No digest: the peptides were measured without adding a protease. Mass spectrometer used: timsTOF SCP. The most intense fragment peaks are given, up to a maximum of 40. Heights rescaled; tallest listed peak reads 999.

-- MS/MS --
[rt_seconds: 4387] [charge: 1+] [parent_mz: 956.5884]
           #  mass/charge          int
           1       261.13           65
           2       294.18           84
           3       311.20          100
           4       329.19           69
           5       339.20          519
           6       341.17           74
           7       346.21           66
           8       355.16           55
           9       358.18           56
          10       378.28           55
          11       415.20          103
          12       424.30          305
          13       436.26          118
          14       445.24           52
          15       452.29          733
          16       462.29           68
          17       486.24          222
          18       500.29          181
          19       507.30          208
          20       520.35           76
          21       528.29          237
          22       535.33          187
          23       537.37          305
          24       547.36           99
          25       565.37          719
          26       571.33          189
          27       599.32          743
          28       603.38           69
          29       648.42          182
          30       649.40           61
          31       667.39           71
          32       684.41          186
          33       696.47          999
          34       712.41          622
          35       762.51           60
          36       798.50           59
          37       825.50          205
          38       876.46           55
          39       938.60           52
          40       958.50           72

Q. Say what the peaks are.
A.
  696.47 y7
  261.13 b2 +M[+15.9949]L
  358.18 b3 +P
  415.20 b4 +G
  528.29 b5 +L
  599.32 b6 +A
  712.41 b7 +L
  825.50 b8 +L
  294.18 b3-CH4SO
  535.33 b6-CH4SO
  648.42 b7-CH4SO
  500.29 a5
  571.33 a6
  684.41 a7
  339.20 int(PGLA)
  452.29 int(PGLAL)
  565.37 int(PGLALL)

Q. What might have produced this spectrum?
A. M[+15.9949]LPGLALLL, 98%

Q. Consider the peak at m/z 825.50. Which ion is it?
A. The peak at m/z 825.50 is b8: the first 8 residues (MLPGLALL), charge 1+.

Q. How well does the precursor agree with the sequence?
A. The error is +3.7 ppm relative to the theoretical m/z of 956.5849.

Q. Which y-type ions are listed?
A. y7.

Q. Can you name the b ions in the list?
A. b2, b3, b4, b5, b6, b7 and b8.